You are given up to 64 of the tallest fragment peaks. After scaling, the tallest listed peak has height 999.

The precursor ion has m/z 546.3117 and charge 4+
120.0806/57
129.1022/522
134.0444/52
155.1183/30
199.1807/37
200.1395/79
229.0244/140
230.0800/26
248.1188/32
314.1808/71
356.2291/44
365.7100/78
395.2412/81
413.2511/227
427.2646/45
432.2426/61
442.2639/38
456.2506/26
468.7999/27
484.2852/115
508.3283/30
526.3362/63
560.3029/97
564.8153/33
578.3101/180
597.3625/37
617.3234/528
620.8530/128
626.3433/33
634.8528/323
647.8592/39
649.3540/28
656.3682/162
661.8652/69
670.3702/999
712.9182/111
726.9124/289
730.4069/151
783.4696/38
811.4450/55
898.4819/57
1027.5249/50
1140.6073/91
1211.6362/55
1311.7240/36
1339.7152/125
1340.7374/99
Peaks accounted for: 134.04 is y1; 432.24 is y4; 560.30 is y6; 617.32 is y7; 730.41 is y8; 365.71 is y8++; 200.14 is b2; 442.26 is b4; 626.34 is b6; 456.25 is b8++; 578.31 is b10++; 634.85 is b11++; 670.37 is b12++; 726.91 is b13++; 661.87 is b12-NH3++; 314.18 is int GGAK; 356.23 is int GAKV; 120.08 is Imm-F
Rank 1: KALESPERPFLAILGGAKVAD - secure, 99%
Mods: none | Formula: C99H164N26O29 | Mass error: +0.9 ppm | Matched intensity: 56% | Bond coverage: 12 of 20 | Protein: Phosphoglycerate kinase 1 (PGK1, P00558) | Position in protein: 199-219 | Organism: Homo sapiens | Order not shown by the fragments: K1-A2, L3-E4, S5-P6, E7-R8, P9-F10, G16-A17, K18-A20

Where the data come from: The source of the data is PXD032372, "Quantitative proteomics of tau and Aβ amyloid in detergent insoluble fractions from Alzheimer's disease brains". This one is from Homo sapiens. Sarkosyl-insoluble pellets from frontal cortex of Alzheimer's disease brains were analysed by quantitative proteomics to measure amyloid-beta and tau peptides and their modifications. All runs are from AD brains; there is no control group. Sample details: material: frontal cortex; clinical group: Alzheimer's disease. Digestion of the proteins employed Lys-N. These are HCD spectra acquired on Orbitrap Eclipse.